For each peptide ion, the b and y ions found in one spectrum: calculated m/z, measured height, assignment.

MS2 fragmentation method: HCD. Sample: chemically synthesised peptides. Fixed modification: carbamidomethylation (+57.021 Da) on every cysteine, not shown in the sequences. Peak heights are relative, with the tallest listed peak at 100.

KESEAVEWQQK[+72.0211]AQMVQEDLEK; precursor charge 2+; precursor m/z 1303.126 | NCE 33
productMz 147.113 | intensity 80 | ann y(1); productMz 258.145 | intensity 67 | ann b(2)
productMz 345.177 | intensity 49 | ann b(3); productMz 389.239 | intensity 94 | ann y(3)
productMz 504.266 | intensity 95 | ann y(4); productMz 633.309 | intensity 64 | ann y(5)
productMz 644.325 | intensity 93 | ann b(6); productMz 761.368 | intensity 92 | ann y(6)
productMz 773.368 | intensity 65 | ann b(7); productMz 860.436 | intensity 91 | ann y(7)
productMz 959.447 | intensity 67 | ann b(8); productMz 991.477 | intensity 98 | ann y(8)
productMz 1190.572 | intensity 100 | ann y(10)

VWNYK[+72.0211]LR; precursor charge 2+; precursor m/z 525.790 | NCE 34
productMz 175.119 | intensity 19 | ann y(1); productMz 286.155 | intensity 13 | ann b(2)
productMz 288.203 | intensity 7 | ann y(2); productMz 326.195 | intensity 1 | ann y(4)^2
productMz 400.198 | intensity 2 | ann b(3); productMz 476.256 | intensity 1 | ann y(6)^2
productMz 488.319 | intensity 13 | ann y(3); productMz 651.382 | intensity 24 | ann y(4)
productMz 765.425 | intensity 100 | ann y(5); productMz 951.505 | intensity 22 | ann y(6)

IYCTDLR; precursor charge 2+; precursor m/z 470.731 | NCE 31
productMz 175.119 | intensity 19 | ann y(1); productMz 277.155 | intensity 15 | ann b(2)
productMz 288.203 | intensity 72 | ann y(2); productMz 332.658 | intensity 5 | ann y(5)^2
productMz 403.230 | intensity 8 | ann y(3); productMz 414.189 | intensity 6 | ann y(6)^2
productMz 437.185 | intensity 3 | ann b(3); productMz 504.278 | intensity 22 | ann y(4)
productMz 653.260 | intensity 1 | ann b(5); productMz 664.308 | intensity 100 | ann y(5)
productMz 827.372 | intensity 55 | ann y(6)

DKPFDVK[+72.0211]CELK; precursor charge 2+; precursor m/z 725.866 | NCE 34
productMz 147.113 | intensity 98 | ann y(1); productMz 244.129 | intensity 100 | ann b(2)
productMz 260.197 | intensity 97 | ann y(2); productMz 341.182 | intensity 28 | ann b(3)
productMz 603.277 | intensity 33 | ann b(5); productMz 702.346 | intensity 27 | ann b(6)
productMz 902.462 | intensity 17 | ann b(7); productMz 963.482 | intensity 15 | ann y(7)

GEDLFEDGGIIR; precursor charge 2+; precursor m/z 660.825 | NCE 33
productMz 175.119 | intensity 14 | ann y(1); productMz 187.071 | intensity 29 | ann b(2)
productMz 288.203 | intensity 9 | ann y(2); productMz 302.098 | intensity 75 | ann b(3)
productMz 401.287 | intensity 1 | ann y(3); productMz 415.182 | intensity 5 | ann b(4)
productMz 453.738 | intensity 2 | ann y(8)^2; productMz 458.309 | intensity 4 | ann y(4)
productMz 515.330 | intensity 45 | ann y(5); productMz 562.251 | intensity 2 | ann b(5)
productMz 630.357 | intensity 39 | ann y(6); productMz 759.400 | intensity 72 | ann y(7)
productMz 906.468 | intensity 100 | ann y(8); productMz 1019.552 | intensity 15 | ann y(9)
productMz 1134.579 | intensity 17 | ann y(10)

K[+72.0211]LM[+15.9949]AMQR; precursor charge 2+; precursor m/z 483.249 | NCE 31
productMz 175.119 | intensity 29 | ann y(1); productMz 253.131 | intensity 1 | ann y(4)^2
productMz 303.178 | intensity 19 | ann y(2); productMz 314.207 | intensity 36 | ann b(2)
productMz 326.649 | intensity 3 | ann y(5)^2; productMz 332.164 | intensity 1 | ann b(5)^2
productMz 383.191 | intensity 4 | ann y(6)^2; productMz 396.193 | intensity 1 | ann b(6)^2
productMz 434.218 | intensity 22 | ann y(3); productMz 461.243 | intensity 16 | ann b(3)
productMz 505.255 | intensity 59 | ann y(4); productMz 532.280 | intensity 4 | ann b(4)
productMz 652.291 | intensity 100 | ann y(5); productMz 663.320 | intensity 2 | ann b(5)
productMz 765.375 | intensity 36 | ann y(6); productMz 791.379 | intensity 1 | ann b(6)

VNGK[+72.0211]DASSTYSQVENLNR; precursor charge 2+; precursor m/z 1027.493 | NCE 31
productMz 136.074 | intensity 4 | ann imm Y; productMz 175.119 | intensity 28 | ann y(1)
productMz 214.119 | intensity 23 | ann b(2); productMz 271.140 | intensity 13 | ann b(3)
productMz 289.162 | intensity 33 | ann y(2); productMz 402.246 | intensity 30 | ann y(3)
productMz 471.256 | intensity 13 | ann b(4); productMz 516.289 | intensity 44 | ann y(4)
productMz 548.251 | intensity 2 | ann b(10)^2; productMz 586.283 | intensity 16 | ann b(5)
productMz 612.304 | intensity 7 | ann y(10)^2; productMz 645.331 | intensity 59 | ann y(5)
productMz 657.320 | intensity 18 | ann b(6); productMz 699.336 | intensity 2 | ann y(12)^2
productMz 705.331 | intensity 1 | ann b(13)^2; productMz 744.400 | intensity 58 | ann y(6)
productMz 872.458 | intensity 21 | ann y(7); productMz 892.427 | intensity 3 | ann y(15)^2
productMz 920.937 | intensity 2 | ann y(16)^2; productMz 959.490 | intensity 100 | ann y(8)
productMz 1122.554 | intensity 35 | ann y(9); productMz 1182.527 | intensity 1 | ann b(11)
productMz 1223.601 | intensity 41 | ann y(10); productMz 1310.634 | intensity 61 | ann y(11)
productMz 1397.666 | intensity 52 | ann y(12); productMz 1468.703 | intensity 37 | ann y(13)
productMz 1583.730 | intensity 66 | ann y(14); productMz 1765.824 | intensity 6 | ann b(16)
productMz 1840.867 | intensity 4 | ann y(16)

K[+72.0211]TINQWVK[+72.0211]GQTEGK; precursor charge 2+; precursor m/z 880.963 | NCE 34
productMz 147.113 | intensity 17 | ann y(1); productMz 204.134 | intensity 39 | ann y(2)
productMz 302.171 | intensity 59 | ann b(2); productMz 333.177 | intensity 12 | ann y(3)
productMz 415.255 | intensity 17 | ann b(3); productMz 434.225 | intensity 39 | ann y(4)
productMz 529.298 | intensity 17 | ann b(4); productMz 562.283 | intensity 12 | ann y(5)
productMz 619.305 | intensity 100 | ann y(6); productMz 657.357 | intensity 9 | ann b(5)
productMz 819.421 | intensity 89 | ann y(7); productMz 843.436 | intensity 13 | ann b(6)
productMz 918.489 | intensity 60 | ann y(8); productMz 1104.568 | intensity 45 | ann y(9)
productMz 1232.627 | intensity 17 | ann y(10); productMz 1346.670 | intensity 36 | ann y(11)
productMz 1459.754 | intensity 20 | ann y(12); productMz 1560.802 | intensity 7 | ann y(13)

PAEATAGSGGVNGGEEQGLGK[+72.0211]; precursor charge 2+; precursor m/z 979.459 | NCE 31
productMz 169.097 | intensity 100 | ann b(2); productMz 276.155 | intensity 60 | ann y(2)
productMz 298.140 | intensity 87 | ann b(3); productMz 369.177 | intensity 71 | ann b(4)
productMz 446.261 | intensity 13 | ann y(4); productMz 470.225 | intensity 46 | ann b(5)
productMz 541.262 | intensity 22 | ann b(6); productMz 580.283 | intensity 5 | ann y(11)^2
productMz 598.283 | intensity 7 | ann b(7); productMz 799.358 | intensity 9 | ann b(10)
productMz 889.426 | intensity 12 | ann y(8); productMz 898.427 | intensity 3 | ann b(11)
productMz 946.448 | intensity 28 | ann y(9); productMz 1012.469 | intensity 5 | ann b(12)
productMz 1060.491 | intensity 35 | ann y(10); productMz 1159.559 | intensity 4 | ann y(11)
productMz 1216.580 | intensity 5 | ann y(12); productMz 1273.602 | intensity 30 | ann y(13)
productMz 1360.634 | intensity 24 | ann y(14); productMz 1417.655 | intensity 58 | ann y(15)
productMz 1488.693 | intensity 16 | ann y(16); productMz 1589.740 | intensity 6 | ann y(17)
productMz 1660.777 | intensity 11 | ann y(18)